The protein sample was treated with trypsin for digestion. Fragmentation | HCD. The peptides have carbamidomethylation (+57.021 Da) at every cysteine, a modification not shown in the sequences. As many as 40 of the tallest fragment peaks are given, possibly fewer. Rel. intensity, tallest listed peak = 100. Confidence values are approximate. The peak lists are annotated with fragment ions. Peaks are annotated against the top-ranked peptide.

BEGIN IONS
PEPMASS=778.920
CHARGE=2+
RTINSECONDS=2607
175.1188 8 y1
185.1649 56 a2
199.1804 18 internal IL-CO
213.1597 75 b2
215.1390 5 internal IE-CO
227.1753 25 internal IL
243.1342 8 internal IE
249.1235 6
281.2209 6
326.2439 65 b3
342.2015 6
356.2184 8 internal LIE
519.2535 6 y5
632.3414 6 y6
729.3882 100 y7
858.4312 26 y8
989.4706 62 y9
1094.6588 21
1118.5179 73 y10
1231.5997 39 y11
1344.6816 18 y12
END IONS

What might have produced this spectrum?
VILIEMEPLGEASR
Estimated confidence: confident

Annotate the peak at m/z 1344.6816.
m/z 1344.6816, ion y12, the last 12 residues (LIEMEPLGEASR), charge 1+.